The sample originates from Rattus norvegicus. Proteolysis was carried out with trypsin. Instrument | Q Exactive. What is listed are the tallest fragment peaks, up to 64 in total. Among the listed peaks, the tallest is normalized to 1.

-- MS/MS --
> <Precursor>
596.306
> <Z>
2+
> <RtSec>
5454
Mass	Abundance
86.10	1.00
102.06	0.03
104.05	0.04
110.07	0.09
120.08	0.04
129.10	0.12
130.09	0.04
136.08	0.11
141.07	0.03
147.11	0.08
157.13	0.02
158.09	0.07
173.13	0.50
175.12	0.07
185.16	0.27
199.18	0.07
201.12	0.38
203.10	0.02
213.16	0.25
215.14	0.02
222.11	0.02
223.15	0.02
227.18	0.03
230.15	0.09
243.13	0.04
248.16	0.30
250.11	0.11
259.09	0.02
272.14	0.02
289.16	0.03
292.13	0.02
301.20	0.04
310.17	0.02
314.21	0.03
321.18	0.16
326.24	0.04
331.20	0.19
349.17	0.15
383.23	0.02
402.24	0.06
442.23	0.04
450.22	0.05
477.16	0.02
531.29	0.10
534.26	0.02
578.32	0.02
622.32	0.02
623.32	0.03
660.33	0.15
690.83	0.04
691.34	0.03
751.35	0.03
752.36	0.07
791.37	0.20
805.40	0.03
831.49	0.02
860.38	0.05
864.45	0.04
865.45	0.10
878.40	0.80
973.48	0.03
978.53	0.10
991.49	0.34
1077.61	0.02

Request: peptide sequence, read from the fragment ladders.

For precursor m/z 596.306 and charge 2+: neutral mass 1190.597 Da.

y fragments, read from the C-terminus, starting with one water and one proton (19.018):
y1 175.12: +156.10 = R
y2 289.16: +114.04 = N
y3 402.24: +113.08 = L/I
y4 531.29: +129.05 = E
y5 660.33: +129.04 = E
y6 791.37: +131.04 = M
y7 878.40: +87.03 = S
y8 991.49: +113.09 = L/I
The last y ion falls 200.11 short of MH+, which corresponds to a gap consistent with L/I + S, or T + V

b ladder, starting at 1.007 for a proton, read from the N-terminus:
b2 201.12: +200.11 = a gap consistent with L/I + S, or T + V
b3 314.21: +113.09 = L/I

Result: [200.11 Da]LSMEELNR, incomplete where a mass is shown. L is written for L/I.

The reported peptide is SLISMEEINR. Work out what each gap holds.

200.11 = SL (calculated 200.116)
The peptide's calculated mass is 1190.597 Da.

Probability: 0.99
Labelled peaks: {"Imm-L/I": 86.10, "Imm-E": 102.06, "Imm-M": 104.05, "y1-NH3": 158.09, "a2": 173.13, "y1": 175.12, "internal-LI-CO": 199.18, "b2": 201.12, "internal-EI-CO": 215.14, "internal-LI": 227.18, "internal-EI": 243.13, "internal-EE": 259.09, "y2-NH3": 272.14, "y2": 289.16, "b3": 314.21, "b4-H2O": 383.23, "y3": 402.24, "internal-SMEE": 477.16, "y4": 531.29, "y5": 660.33, "y6": 791.37, "y7-H2O": 860.38, "y7": 878.40, "y8-H2O": 973.48, "y8": 991.49}